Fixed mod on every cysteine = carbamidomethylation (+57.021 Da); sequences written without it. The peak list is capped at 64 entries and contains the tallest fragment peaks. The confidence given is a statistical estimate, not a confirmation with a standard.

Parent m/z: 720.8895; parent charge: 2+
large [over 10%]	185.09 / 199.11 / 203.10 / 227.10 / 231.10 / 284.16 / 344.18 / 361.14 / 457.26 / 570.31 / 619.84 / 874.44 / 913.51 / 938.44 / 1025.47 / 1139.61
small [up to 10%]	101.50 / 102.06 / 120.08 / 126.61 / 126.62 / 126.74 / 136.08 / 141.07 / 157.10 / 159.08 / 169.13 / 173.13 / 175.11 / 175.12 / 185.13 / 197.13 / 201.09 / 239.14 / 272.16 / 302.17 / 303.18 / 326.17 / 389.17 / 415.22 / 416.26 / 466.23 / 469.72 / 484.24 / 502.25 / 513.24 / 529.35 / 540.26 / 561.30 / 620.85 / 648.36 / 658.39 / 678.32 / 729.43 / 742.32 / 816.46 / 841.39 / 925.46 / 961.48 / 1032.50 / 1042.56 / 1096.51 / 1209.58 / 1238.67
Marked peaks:
immonium E 102.06
int SA-H2O 141.07
int SA 159.08
int VP-CO 169.13
a(2) 175.11
y(1) 175.12
b(2)-H2O 185.09
int VP 197.13
int PE-CO 199.11
int AE 201.09
b(2) 203.10
int PE 227.10
b(3)-H2O 284.16
b(3) 302.17
y(2) 303.18
int VPE 326.17
y(3) 416.26
y(8)(2+) 457.26
y(4) 529.35
y(10)-H2O(2+) 561.30
y(10)(2+) 570.31
y(11)(2+) 619.84
y(5) 658.39
y(6) 729.43
y(7) 816.46
y(8) 913.51
y(9) 1042.56
y(10) 1139.61
y(11) 1238.67
Top candidate: TTVPEPSAELLQR, 0.99
Mods: none
Calculated monoisotopic mass: 1439.7620 Da
Precursor mass error: +1.7 ppm
Cleavages seen: 11 of 12
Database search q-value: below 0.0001
Observed mass: 1439.764 Da
Residues the ladder does not order: none

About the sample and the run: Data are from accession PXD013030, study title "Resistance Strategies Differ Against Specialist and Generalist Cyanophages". Protease for the digest: trypsin. Acquisition: HCD on Q Exactive.